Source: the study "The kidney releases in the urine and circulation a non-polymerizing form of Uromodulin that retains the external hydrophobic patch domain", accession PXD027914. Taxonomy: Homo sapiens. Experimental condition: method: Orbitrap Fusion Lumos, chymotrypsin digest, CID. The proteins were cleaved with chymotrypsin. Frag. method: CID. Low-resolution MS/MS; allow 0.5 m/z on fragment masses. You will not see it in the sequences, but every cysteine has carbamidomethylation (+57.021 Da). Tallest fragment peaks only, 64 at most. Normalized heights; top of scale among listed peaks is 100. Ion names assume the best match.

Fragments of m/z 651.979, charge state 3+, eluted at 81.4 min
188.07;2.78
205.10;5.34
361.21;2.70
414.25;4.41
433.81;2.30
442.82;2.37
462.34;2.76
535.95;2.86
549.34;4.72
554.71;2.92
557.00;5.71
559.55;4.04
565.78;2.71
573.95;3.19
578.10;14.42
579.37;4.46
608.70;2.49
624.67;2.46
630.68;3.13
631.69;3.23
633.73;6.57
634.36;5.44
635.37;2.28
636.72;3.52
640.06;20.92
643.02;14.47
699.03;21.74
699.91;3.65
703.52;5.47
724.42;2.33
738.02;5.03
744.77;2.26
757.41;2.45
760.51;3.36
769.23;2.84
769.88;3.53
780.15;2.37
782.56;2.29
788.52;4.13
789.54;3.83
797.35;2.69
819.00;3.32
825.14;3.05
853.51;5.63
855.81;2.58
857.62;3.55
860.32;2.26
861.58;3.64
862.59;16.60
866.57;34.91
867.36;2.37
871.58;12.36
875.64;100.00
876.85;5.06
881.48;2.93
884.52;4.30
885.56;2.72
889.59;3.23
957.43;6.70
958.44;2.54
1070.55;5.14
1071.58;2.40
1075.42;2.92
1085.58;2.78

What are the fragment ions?
205.10 y1
361.21 y2
462.34 y3
549.34 y4
884.52 y7
871.58 y16²⁺
757.41 b8
957.43 b10
1070.55 b11
875.64 b17²⁺
862.59 y16-H2O²⁺
866.57 b17-H2O²⁺
885.56 y7 13C
958.44 b10 13C
1071.58 b11 13C

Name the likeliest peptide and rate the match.
  VLGEGATEAEISM(ox)TSTRW, almost certain, 99%

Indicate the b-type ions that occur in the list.
b8, b10, b11 and b17.

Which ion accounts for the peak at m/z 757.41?
The ion at m/z 757.41 is b8, corresponding to the first 8 residues (VLGEGATE), charge 1+.

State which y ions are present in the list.
y1, y2, y3, y4, y7 and y16.